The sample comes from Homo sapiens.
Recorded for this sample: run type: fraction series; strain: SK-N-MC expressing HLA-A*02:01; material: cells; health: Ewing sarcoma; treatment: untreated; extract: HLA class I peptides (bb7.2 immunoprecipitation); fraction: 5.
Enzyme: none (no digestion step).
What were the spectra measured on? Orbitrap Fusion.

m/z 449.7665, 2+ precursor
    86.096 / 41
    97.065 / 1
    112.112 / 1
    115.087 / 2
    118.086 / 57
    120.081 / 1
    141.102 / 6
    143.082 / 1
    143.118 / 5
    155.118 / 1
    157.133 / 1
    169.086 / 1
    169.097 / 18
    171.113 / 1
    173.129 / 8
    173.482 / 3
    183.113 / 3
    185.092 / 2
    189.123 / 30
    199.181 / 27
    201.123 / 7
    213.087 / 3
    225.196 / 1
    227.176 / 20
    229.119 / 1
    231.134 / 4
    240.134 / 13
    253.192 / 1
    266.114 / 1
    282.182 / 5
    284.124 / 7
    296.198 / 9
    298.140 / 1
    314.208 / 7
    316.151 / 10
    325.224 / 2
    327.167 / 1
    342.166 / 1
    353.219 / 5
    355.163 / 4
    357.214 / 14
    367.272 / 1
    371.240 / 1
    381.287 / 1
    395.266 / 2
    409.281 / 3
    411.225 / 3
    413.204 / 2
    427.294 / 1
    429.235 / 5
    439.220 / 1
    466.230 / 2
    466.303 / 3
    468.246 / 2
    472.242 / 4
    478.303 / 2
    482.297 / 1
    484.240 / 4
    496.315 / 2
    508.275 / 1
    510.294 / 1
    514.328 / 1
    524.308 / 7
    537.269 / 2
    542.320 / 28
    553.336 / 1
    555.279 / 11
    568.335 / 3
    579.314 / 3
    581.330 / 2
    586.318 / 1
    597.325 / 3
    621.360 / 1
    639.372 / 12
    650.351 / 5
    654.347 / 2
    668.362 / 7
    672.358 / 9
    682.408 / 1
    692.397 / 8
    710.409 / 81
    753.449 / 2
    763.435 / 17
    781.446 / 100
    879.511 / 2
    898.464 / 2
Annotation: 118.09: y1 +V, 189.12: y2 +A, 357.21: y4 +PA, 472.24: y5 +D, 672.36: y7 +SL, 227.18: b2 +LL, 314.21: b3 +S, 427.29: b4 +L, 542.32: b5 +D, 639.37: b6 +P, 710.41: b7 +A, 781.45: b8 +A, 171.11: y2-H2O, 654.35: y7-H2O, 296.20: b3-H2O, 409.28: b4-H2O, 524.31: b5-H2O, 621.36: b6-H2O, 692.40: b7-H2O, 763.44: b8-H2O, 199.18: a2, 514.33: a5, 753.45: a8, 115.09: int. AA-CO, 141.10: int. PA-CO, 143.08: int. AA, 169.10: int. PA, 173.13: int. LS-CO, 183.11: int. LS-H2O, 185.09: int. DP-CO, 201.12: int. LS, 213.09: int. DP, 229.12: int. LD, 240.13: int. PAA, 284.12: int. DPA, 298.14: int. SLD-H2O, 316.15: int. SLD, 355.16: int. DPAA, 413.20: int. SLDP, 429.24: int. LSLD, 86.10: imm. L/I
Call: LLSLDPAAV, probability 99%
PTMs: none
Molecular formula: C41H71N9O13
Calculated mass: 897.5171 Da
Mass error: +1.5 ppm
Share of listed intensity explained: 84%
Backbone bonds with an ion: 7 of 8
Protein match: DNA-dependent protein kinase catalytic subunit (PRKDC, P78527)
Taxon: Homo sapiens
Measured neutral mass: 897.518 Da